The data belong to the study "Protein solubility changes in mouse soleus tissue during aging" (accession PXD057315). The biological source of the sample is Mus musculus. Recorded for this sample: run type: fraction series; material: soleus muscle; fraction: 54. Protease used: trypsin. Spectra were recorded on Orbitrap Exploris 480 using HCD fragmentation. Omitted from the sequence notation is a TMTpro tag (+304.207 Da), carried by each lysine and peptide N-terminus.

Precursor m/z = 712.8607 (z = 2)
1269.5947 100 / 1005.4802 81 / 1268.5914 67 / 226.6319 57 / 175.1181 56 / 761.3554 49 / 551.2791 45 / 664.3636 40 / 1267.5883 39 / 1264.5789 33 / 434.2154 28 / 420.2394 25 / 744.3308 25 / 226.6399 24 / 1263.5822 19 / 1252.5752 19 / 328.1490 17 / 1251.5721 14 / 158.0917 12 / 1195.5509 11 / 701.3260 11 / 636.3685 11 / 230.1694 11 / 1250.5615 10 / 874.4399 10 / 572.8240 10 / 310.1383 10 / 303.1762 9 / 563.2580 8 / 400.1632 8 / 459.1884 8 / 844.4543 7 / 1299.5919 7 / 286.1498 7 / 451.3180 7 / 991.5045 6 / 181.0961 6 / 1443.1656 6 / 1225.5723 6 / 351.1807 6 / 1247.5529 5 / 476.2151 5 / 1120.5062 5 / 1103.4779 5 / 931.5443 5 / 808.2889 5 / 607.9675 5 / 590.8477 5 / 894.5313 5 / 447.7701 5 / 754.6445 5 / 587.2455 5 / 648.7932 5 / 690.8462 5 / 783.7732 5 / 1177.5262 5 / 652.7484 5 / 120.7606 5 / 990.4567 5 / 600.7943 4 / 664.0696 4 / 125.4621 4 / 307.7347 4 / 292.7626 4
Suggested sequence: DMIPTEMQR, 99%
Mods: only the fixed ones
Molecular formula: C53[13C]7H102N14[15N]2O19S2
Calculated monoisotopic mass: 1423.7124 Da
Share of listed intensity explained: 44%
Bond coverage: 7 of 8
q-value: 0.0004
Order not fixed by the main ion series: P4-T5
Peaks accounted for: y1-NH3 = 158.0917 | y1 = 175.1181 | y2-NH3 = 286.1498 | y2 = 303.1762 | int(PTE-H2O) = 310.1383 | int(PTE) = 328.1490 | b1 = 420.2394 | y3 = 434.2154 | int(PTEM) = 459.1884 | b2 = 551.2791 | y4 = 563.2580 | int(PTEMQ) = 587.2455 | a3 = 636.3685 | b3 = 664.3636 | y6-NH3 = 744.3308 | y6 = 761.3554 | b5-H2O = 844.4543 | y7 = 874.4399 | b6 = 991.5045 | y8 = 1005.4802